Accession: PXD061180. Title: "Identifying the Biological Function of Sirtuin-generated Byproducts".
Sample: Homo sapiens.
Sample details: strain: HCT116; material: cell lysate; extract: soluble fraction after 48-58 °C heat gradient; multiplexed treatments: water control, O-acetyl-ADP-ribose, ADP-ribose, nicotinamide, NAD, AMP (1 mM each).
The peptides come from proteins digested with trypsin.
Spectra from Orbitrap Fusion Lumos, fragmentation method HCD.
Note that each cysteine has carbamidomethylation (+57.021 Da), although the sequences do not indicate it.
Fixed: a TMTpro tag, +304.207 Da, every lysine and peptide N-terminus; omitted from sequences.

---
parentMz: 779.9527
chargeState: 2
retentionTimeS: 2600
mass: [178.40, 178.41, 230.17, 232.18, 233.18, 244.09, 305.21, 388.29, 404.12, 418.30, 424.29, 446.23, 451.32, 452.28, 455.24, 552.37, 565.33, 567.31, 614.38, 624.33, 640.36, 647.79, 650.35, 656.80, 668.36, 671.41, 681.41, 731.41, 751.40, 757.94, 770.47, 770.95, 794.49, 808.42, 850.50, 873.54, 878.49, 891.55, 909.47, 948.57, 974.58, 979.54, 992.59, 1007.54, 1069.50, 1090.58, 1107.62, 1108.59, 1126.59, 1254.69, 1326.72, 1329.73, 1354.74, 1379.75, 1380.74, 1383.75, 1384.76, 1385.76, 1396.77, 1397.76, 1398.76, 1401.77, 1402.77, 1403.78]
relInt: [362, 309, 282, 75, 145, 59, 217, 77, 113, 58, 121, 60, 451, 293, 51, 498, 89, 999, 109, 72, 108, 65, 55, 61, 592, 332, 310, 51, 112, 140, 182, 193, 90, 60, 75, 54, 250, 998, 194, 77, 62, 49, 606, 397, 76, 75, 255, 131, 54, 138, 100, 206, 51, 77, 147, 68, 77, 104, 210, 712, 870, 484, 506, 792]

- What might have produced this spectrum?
  1) FDTPLETK (0.99)

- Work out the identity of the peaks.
  567.31 (b2); 891.55 (y5); 992.59 (y6); 668.36 (b3); 552.37 (y2); 451.32 (y1); 1007.54 (b6); 681.41 (y3); 452.28 (b1); 1107.62 (y7); 878.49 (b5); 305.21 (intact tag); 770.95 (parent-H2O^2+); 1108.59 (b7); 424.29 (a1); 640.36 (a3); 794.49 (y4); 850.50 (a5); 1090.58 (b7-H2O); 974.58 (y6-H2O); 650.35 (b3-H2O); 873.54 (y5-H2O); 979.54 (a6)

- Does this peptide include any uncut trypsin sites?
  Missed sites: 0.

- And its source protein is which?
  Lysosomal alpha-mannosidase (MAN2B1, O00754), residues 733 to 740.

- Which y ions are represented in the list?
  y1, y2, y3, y4, y5, y6 and y7.

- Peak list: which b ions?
  b1, b2, b3, b5, b6 and b7.